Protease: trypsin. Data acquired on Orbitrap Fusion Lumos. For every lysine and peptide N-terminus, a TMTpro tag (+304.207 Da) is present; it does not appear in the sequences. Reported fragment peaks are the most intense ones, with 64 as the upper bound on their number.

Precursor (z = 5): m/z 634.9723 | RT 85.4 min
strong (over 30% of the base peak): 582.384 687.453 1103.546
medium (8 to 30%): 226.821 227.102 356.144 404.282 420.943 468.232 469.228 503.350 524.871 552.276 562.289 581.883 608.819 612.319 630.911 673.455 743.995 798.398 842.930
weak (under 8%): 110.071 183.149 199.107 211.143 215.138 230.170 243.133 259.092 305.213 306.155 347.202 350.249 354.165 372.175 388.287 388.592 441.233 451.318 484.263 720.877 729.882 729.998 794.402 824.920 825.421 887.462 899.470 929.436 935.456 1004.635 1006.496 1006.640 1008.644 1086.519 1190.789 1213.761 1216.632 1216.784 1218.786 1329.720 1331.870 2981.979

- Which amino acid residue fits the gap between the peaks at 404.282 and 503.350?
  Here the gap is 99.068, a match for valine (V) with its residue mass of 99.068.

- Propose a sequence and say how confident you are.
  VVLKDPLLPEELLPAHWAGHTAR
Confidence: secure, 99%

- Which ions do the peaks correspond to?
  110.07 (H immonium), 183.15 (internal PL-28), 199.11 (internal PE-28), 211.14 (internal PL), 215.14 (internal EL-28), 227.10 (internal PE), 243.13 (internal EL), 259.09 (internal EE), 305.21 (cleaved tag), 306.16 (internal PAH), 347.20 (y(3)), 354.17 (internal EEL-18), 356.14 (internal PEE), 372.18 (internal EEL), 404.28 (b(1)), 468.23 (y(8)^2), 469.23 (internal LPEE), 484.26 (y(4)), 503.35 (b(2)), 524.87 (b(4)^2), 552.28 (y(10)^2), 562.29 (y(15)^3), 582.38 (b(5)^2), 608.82 (y(11)^2), 612.32 (y(6)), 630.91 (b(6)^2), 687.45 (b(7)^2), 720.88 (y(13)-18^2), 729.88 (y(13)^2), 744.00 (b(8)^2), 794.40 (y(14)^2), 798.40 (y(7)), 842.93 (y(15)^2), 899.47 (y(16)^2), 935.46 (y(8)), 1006.50 (y(9)), 1086.52 (y(10)-17), 1103.55 (y(10)), 1216.63 (y(11)), 1329.72 (y(12))

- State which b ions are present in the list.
  b1, b2, b4, b5, b6, b7 and b8.

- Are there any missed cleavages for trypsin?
  Count: 1. Location: after K4.

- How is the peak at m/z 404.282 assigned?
  m/z 404.282, ion b(1), the first residue (V), charge 1+.